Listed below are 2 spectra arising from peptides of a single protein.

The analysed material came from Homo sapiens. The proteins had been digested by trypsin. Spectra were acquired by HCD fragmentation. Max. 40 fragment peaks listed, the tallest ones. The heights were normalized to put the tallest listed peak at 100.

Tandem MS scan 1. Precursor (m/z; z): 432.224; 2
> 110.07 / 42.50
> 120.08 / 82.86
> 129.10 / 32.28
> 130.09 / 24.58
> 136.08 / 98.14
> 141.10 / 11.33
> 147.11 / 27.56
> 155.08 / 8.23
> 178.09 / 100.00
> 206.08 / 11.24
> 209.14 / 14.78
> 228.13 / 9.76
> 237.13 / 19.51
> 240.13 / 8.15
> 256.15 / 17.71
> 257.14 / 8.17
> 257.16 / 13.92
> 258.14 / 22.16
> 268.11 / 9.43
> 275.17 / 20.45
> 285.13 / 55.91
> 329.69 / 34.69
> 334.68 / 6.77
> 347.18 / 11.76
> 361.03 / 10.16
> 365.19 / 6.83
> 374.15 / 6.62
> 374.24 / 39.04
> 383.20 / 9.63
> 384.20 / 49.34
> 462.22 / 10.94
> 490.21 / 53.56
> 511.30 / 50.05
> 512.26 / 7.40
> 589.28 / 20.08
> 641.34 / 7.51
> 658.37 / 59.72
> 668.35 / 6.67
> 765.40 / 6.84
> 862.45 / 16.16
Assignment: [+42.0106]-YFHVQK [0.99]
Assigned peaks:
> 110.07 / 42.50 (imm H)
> 120.08 / 82.86 (imm F)
> 129.10 / 32.28 (y(1)-H2O)
> 130.09 / 24.58 (y(1)-NH3)
> 136.08 / 98.14 (imm Y)
> 141.10 / 11.33 (unknown)
> 147.11 / 27.56 (y(1))
> 155.08 / 8.23 (unknown)
> 178.09 / 100.00 (a(1))
> 206.08 / 11.24 (b(1))
> 209.14 / 14.78 (HV-CO internal)
> 228.13 / 9.76 (VQ internal)
> 237.13 / 19.51 (HV internal)
> 240.13 / 8.15 (unknown)
> 256.15 / 17.71 (y(4) 2+)
> 257.14 / 8.17 (FH-CO internal)
> 257.16 / 13.92 (y(2)-H2O)
> 258.14 / 22.16 (y(2)-NH3)
> 268.11 / 9.43 (unknown)
> 275.17 / 20.45 (y(2))
> 285.13 / 55.91 (FH internal)
> 329.69 / 34.69 (y(5) 2+)
> 334.68 / 6.77 (unknown)
> 347.18 / 11.76 (unknown)
> 361.03 / 10.16 (unknown)
> 365.19 / 6.83 (HVQ internal)
> 374.15 / 6.62 (unknown)
> 374.24 / 39.04 (y(3))
> 383.20 / 9.63 (unknown)
> 384.20 / 49.34 (FHV internal)
> 462.22 / 10.94 (a(3))
> 490.21 / 53.56 (b(3))
> 511.30 / 50.05 (y(4))
> 512.26 / 7.40 (FHVQ internal)
> 589.28 / 20.08 (b(4))
> 641.34 / 7.51 (y(5)-NH3)
> 658.37 / 59.72 (y(5))
> 668.35 / 6.67 (unknown)
> 765.40 / 6.84 (unknown)
> 862.45 / 16.16 (unknown)

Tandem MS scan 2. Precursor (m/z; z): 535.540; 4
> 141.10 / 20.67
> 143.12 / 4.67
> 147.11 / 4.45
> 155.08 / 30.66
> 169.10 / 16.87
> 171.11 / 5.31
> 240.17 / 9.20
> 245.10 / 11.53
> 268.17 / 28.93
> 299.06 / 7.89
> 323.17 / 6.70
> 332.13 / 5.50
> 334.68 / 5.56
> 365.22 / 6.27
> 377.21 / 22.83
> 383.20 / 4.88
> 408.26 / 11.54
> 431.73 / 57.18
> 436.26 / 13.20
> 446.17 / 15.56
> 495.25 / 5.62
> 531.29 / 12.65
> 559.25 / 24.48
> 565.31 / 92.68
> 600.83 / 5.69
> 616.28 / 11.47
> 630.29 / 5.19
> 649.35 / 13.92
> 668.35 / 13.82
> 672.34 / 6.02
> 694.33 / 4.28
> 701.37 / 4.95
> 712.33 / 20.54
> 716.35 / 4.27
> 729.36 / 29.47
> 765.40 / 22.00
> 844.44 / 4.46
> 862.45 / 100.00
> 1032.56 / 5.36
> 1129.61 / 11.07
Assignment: VAPM[+15.9949]SNLLPAPGLPPHGQQAK [0.99]
Assigned peaks:
> 141.10 / 20.67 (AP-CO internal)
> 143.12 / 4.67 (a(2))
> 147.11 / 4.45 (y(1))
> 155.08 / 30.66 (PG internal)
> 169.10 / 16.87 (AP internal)
> 171.11 / 5.31 (b(2))
> 240.17 / 9.20 (a(3))
> 245.10 / 11.53 (PM[+15.9949] internal)
> 268.17 / 28.93 (b(3))
> 299.06 / 7.89 (unknown)
> 323.17 / 6.70 (PAPG internal)
> 332.13 / 5.50 (PM[+15.9949]S internal)
> 334.68 / 5.56 (y(6) 2+)
> 365.22 / 6.27 (PGLP internal)
> 377.21 / 22.83 (y(11) 3+)
> 383.20 / 4.88 (y(7) 2+)
> 408.26 / 11.54 (unknown)
> 431.73 / 57.18 (y(8) 2+)
> 436.26 / 13.20 (PAPGL internal)
> 446.17 / 15.56 (PM[+15.9949]SN internal)
> 495.25 / 5.62 (unknown)
> 531.29 / 12.65 (y(5))
> 559.25 / 24.48 (PM[+15.9949]SNL internal)
> 565.31 / 92.68 (y(11) 2+)
> 600.83 / 5.69 (y(12) 2+)
> 616.28 / 11.47 (b(6))
> 630.29 / 5.19 (unknown)
> 649.35 / 13.92 (y(13) 2+)
> 668.35 / 13.82 (y(6))
> 672.34 / 6.02 (PM[+15.9949]SNLL internal)
> 694.33 / 4.28 (unknown)
> 701.37 / 4.95 (unknown)
> 712.33 / 20.54 (b(7)-NH3)
> 716.35 / 4.27 (unknown)
> 729.36 / 29.47 (b(7))
> 765.40 / 22.00 (y(7))
> 844.44 / 4.46 (unknown)
> 862.45 / 100.00 (y(8))
> 1032.56 / 5.36 (y(10))
> 1129.61 / 11.07 (y(11))

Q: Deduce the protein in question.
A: AT-rich interactive domain-containing protein 3B (ARID3B, Q8IVW6).

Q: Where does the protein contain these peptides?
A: YFHVQK (121-126), VAPMSNLLPAPGLPPHGQQAK (134-154).

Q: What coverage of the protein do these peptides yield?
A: The peptides cover 27 of the 561 residues, i.e. 5%.